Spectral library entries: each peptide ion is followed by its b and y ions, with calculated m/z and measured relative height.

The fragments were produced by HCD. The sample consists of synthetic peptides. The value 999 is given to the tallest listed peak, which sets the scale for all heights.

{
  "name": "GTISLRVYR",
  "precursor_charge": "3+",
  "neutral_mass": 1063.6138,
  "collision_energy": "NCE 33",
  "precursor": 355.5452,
  "mass_to_charge": [159.076,175.119,297.180,338.182,353.722,397.238,437.251,445.758,453.780,504.303,793.468],
  "height": [90,254,27,79,89,999,159,17,811,23,10],
  "ion": ["b2","y1","y4++","y2","y5++","y6++","y3","b8++","y7++","y8++","y6"]
}

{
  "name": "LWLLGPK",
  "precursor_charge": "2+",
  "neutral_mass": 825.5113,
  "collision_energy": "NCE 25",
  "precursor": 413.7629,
  "mass_to_charge": [147.113,244.166,300.171,301.187,357.221,413.255,414.271,527.355,713.434],
  "height": [77,57,331,138,113,447,814,999,562],
  "ion": ["y1","y2","b2","y3","y6++","b3","y4","y5","y6"]
}

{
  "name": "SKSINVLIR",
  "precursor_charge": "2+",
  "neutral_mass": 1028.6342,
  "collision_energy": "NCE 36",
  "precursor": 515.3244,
  "mass_to_charge": [175.119,216.134,288.203,303.166,401.287,416.250,471.808,500.355,530.293,614.398,629.362,727.482,742.446,814.515,942.609],
  "height": [131,225,36,70,76,12,37,71,4,272,5,223,4,999,5],
  "ion": ["y1","b2","y2","b3","y3","b4","y8++","y4","b5","y5","b6","y6","b7","y7","y8"]
}

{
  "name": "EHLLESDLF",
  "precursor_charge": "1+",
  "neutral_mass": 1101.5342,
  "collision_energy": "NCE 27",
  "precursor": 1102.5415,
  "mass_to_charge": [267.109,380.193,493.277,622.320,709.352,723.356,824.378,836.440,937.463,973.499],
  "height": [453,999,404,490,166,51,696,85,759,79],
  "ion": ["b2","b3","b4","b5","b6","y6","b7","y7","b8","y8"]
}

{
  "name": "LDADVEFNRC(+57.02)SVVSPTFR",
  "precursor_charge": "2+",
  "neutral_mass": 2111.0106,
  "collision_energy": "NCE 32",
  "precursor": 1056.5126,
  "mass_to_charge": [175.119,229.118,415.182,520.288,607.320,706.388,735.370,799.891,849.425,892.489,942.457,999.971,1052.519,1406.637,1505.705,1592.737],
  "height": [122,31,50,61,82,38,136,22,904,45,999,25,82,39,61,44],
  "ion": ["y1","b2","b4","y4","y5","y6","y12++","y13++","y14++","y8","y16++","y17++","y9","b12","b13","b14"]
}

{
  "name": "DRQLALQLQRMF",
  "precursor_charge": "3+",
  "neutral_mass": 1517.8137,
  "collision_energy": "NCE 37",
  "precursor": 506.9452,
  "mass_to_charge": [166.086,400.194,513.278,581.286,584.315,611.854,694.370,697.399,822.429,825.458,935.513],
  "height": [999,126,330,242,693,121,353,206,148,145,90],
  "ion": ["y1","b3","b4","y4","b5","b10++","y5","b6","y6","b7","y7"]
}

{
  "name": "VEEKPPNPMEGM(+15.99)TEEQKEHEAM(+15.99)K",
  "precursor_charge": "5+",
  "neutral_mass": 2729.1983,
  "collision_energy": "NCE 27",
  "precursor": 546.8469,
  "mass_to_charge": [147.113,229.118,365.185,397.706,459.210,508.745,511.752,527.229,573.266,576.274,604.784,637.788,646.274,688.312,748.991,790.340,794.404,854.861,920.382,968.908],
  "height": [86,570,57,115,150,55,40,98,257,61,57,239,999,558,371,201,151,314,130,117],
  "ion": ["y1","b2","y3","b7++","y11+++","y8++","b9++","y13+++","y9++","b10++","b11++","y10++","y16+++","y11++","y19+++","y13++","b7","y14++","y15++","y16++"]
}